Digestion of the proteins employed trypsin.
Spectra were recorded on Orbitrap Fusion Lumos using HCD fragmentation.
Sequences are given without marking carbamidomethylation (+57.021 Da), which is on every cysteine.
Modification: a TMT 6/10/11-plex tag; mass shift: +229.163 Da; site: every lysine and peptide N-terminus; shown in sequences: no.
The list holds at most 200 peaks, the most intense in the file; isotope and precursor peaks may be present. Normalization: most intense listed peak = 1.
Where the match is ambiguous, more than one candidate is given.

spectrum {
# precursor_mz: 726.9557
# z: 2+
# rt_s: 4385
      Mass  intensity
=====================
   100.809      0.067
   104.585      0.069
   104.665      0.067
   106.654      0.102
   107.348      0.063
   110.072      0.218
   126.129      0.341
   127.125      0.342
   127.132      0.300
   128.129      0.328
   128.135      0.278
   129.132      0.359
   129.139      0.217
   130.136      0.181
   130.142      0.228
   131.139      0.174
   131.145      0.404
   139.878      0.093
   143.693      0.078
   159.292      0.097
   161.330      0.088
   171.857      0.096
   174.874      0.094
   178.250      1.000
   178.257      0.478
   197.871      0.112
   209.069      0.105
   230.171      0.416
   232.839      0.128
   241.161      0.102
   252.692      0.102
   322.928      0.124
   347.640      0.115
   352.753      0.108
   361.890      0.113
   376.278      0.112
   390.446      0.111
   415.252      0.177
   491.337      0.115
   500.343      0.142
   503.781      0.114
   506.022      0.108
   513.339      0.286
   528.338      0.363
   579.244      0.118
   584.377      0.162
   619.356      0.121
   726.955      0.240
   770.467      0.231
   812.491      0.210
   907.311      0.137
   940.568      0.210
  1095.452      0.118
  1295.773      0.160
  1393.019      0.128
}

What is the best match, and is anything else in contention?
1. QGLIEVAHK (99%)

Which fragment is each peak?
230.171 (cleaved tag), 131.145 (tag reporter), 528.338 (b3), 129.132 (tag reporter), 127.125 (tag reporter), 126.129 (tag reporter), 128.129 (tag reporter), 127.132 (tag reporter), 513.339 (y2), 128.135 (tag reporter), 726.955 (parent^2+), 770.467 (b5), 130.142 (tag reporter), 110.072 (immonium H), 129.139 (tag reporter), 940.568 (b7), 812.491 (y5), 130.136 (tag reporter), 415.252 (b2), 131.139 (tag reporter), 584.377 (y3), 500.343 (a3), 376.278 (y1)